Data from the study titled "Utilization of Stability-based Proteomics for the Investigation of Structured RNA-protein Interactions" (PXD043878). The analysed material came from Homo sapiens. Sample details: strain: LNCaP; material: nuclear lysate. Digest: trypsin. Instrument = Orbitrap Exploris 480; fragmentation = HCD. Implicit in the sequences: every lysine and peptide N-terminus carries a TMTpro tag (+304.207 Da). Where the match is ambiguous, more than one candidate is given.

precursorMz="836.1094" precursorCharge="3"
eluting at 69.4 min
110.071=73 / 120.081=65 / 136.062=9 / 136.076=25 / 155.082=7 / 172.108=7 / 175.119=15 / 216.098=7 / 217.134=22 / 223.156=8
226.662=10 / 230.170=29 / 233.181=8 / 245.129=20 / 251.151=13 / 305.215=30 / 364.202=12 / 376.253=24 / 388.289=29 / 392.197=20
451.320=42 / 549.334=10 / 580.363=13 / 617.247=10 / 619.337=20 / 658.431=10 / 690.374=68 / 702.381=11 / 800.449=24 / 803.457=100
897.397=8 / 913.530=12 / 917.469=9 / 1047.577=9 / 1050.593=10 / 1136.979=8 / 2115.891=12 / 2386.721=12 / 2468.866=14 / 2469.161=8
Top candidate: AQDALPFFMMHLGYEK
Certainty: 99%
Modified residues: only the fixed ones
Theoretical neutral mass: 2505.3046 Da
Error: +0.7 ppm
Share of listed intensity explained: 71%
Cleavages seen: 10 of 15
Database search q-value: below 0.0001
Source protein: Cytoskeleton-associated protein 5 (CKAP5, Q14008)
Precursor neutral mass: 2505.306 Da
Stretches of unproven order: Q2-D3, P6-F7, F8-M10, G13-Y14
Labelled peaks: 110.07 imm. H, 120.08 imm. F, 136.08 imm. Y, 217.13 int. PF-CO, 223.16 int. HL-CO, 245.13 int. PF, 251.15 int. HL, 305.22 tag ion, 376.25 b(1), 392.20 int. PFF, 451.32 y(1), 580.36 y(2), 619.34 b(3), 690.37 b(4), 800.45 y(4), 803.46 b(5), 913.53 y(5), 1047.58 b(7), 1050.59 y(6)